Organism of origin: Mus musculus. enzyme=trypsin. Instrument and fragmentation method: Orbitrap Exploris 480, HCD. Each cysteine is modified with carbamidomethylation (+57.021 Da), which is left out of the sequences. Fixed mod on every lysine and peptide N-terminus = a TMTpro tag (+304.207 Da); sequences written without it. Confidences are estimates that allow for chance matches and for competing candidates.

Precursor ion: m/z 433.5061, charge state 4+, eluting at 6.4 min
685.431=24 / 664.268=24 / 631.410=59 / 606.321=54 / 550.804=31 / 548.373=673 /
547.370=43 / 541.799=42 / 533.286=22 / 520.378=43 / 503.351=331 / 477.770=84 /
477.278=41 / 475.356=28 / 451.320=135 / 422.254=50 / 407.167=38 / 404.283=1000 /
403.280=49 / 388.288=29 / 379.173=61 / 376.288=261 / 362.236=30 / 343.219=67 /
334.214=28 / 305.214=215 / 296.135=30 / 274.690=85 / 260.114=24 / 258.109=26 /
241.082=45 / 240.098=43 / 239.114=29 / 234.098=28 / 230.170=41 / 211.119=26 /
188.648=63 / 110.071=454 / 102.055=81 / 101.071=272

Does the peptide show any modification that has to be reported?
No, none to report.

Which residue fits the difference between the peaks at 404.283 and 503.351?
It works out to 99.068, which fits valine (V) (residue mass 99.068).

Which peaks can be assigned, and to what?
mz,ion
451.320,y1 +K
548.373,y2 +P
274.690,y2++
685.431,y3 +H
343.219,y3++
422.254,y5++ +GT
550.804,y7++ +EQ
404.283,b1 +V
503.351,b2 +V
631.410,b3 +Q
477.278,y6-H2O++
477.770,y6-NH3++
541.799,y7-H2O++
606.321,y8-NH3++
376.288,a1
475.356,a2
211.119,int TH-CO
239.114,int TH
240.098,int QE-H2O
258.109,int QE
296.135,int GTH
101.071,immonium Q
102.055,immonium E
110.071,immonium H
305.214,whole tag

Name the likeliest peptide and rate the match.
VVQEQGTHPK
Probability: 99%
Alternatives: none

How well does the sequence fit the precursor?
theoretical_mz=433.5066; error=-1.1 ppm.

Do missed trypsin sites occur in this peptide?
There are none.

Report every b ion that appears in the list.
b1, b2 and b3.